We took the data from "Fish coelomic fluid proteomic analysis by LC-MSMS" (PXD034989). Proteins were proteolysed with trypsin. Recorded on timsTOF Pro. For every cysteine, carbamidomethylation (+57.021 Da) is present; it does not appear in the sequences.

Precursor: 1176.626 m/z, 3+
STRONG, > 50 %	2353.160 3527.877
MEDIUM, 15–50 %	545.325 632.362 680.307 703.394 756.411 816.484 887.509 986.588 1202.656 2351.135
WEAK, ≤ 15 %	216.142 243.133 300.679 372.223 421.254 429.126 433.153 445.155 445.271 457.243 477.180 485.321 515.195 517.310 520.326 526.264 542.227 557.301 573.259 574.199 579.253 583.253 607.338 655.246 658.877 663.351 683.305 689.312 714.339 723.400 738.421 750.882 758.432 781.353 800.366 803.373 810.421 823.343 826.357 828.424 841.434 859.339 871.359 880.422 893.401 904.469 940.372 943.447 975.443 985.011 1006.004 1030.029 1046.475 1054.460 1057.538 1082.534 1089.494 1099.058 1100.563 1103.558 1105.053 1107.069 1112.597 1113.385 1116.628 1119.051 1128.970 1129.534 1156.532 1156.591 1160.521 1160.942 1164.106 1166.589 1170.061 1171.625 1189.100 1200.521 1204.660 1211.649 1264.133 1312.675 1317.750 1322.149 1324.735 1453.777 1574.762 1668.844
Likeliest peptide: VITAVGNTIQDVIEVDDDLTTLSEVALASGLLDK (prob. 90%)
PTMs: none
Elemental formula: C153H259N37O57
Calculated monoisotopic mass: 3526.8506 Da
Explained intensity: 26%
Bond coverage: 12 of 33
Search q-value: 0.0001
Observed mass: 3526.856 Da
Residues whose order the peaks leave open: V1-T8, I9-D11, V15-L22, S23-E24, G30-K34
Fragment matches: [(445.155, "internal-VDDD"), (545.325, "y5"), (632.362, "y6"), (703.394, "y7"), (738.421, "b8-H2O"), (756.411, "b8"), (816.484, "y8"), (887.509, "y9"), (986.588, "y10"), (1112.597, "b11"), (1202.656, "y12"), (1211.649, "b12"), (1324.735, "b13"), (1453.777, "b14")]